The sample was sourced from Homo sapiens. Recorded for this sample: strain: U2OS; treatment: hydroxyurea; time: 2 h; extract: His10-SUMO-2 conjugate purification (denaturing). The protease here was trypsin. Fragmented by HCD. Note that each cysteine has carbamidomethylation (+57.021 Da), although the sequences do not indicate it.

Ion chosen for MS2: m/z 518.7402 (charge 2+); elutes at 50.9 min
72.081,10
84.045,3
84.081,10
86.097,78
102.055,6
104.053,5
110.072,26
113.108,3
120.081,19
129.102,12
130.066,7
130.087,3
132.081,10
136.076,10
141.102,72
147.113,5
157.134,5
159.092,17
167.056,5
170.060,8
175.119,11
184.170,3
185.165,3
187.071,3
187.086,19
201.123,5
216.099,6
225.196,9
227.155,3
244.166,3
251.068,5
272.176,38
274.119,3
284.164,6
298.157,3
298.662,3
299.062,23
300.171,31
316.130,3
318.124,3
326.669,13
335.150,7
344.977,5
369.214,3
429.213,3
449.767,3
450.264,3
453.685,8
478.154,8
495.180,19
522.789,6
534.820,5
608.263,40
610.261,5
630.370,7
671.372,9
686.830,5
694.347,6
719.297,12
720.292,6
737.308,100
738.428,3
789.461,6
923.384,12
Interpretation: LWELCCR [99%]
Chemical formula: C44H69N13O12S2
Calculated monoisotopic mass: 1035.4630 Da
Precursor mass error: +2.7 ppm
Share of listed intensity explained: 51%
Precursor neutral mass: 1035.466 Da
Fragment matches: {"Imm-E-H2O": 84.045, "Imm-L/I": 86.097, "Imm-E": 102.055, "Imm-W": 159.092, "y1": 175.119, "a2": 272.176, "b2": 300.171, "int WE": 316.130, "y2-NH3": 318.124, "y2": 335.150, "b3": 429.213, "y6-NH3++": 453.685, "y3-NH3": 478.154, "y3": 495.180, "y4": 608.263, "y5-H2O": 719.297, "y5": 737.308, "y6": 923.384}